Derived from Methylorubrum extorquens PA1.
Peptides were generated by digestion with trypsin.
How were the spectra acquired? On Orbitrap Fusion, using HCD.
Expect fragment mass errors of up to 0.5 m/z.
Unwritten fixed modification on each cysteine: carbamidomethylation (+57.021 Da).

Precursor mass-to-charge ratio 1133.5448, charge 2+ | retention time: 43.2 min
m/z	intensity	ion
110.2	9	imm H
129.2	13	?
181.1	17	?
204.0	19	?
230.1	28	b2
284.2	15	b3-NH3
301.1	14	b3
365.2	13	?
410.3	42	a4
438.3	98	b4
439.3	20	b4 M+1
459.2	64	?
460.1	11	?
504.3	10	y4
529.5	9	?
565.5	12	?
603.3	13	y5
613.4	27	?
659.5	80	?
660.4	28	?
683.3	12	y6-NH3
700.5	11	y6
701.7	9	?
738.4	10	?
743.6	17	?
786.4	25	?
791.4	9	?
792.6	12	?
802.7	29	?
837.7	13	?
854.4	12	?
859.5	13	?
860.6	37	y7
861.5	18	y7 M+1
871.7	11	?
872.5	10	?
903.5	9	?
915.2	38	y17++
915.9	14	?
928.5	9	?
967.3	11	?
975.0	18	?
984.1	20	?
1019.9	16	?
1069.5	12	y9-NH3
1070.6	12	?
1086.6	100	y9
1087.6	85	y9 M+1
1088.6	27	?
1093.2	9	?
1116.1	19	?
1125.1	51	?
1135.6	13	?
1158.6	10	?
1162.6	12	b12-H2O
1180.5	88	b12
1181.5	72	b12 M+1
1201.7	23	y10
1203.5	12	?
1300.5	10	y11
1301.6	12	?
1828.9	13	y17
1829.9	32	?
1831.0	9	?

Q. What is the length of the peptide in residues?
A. Residues: 21.

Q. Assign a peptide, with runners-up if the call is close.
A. TQAHPTTGATVDPECPVSLER [near certain]

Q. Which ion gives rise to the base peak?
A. m/z 1086.6 represents y9, namely the last 9 residues (PECPVSLER), charge 1+.

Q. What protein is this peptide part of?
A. Uncharacterized protein (KEC54_22440, A0AAX3WF11), residues 2 to 22; number of other genes with the same peptide: 1.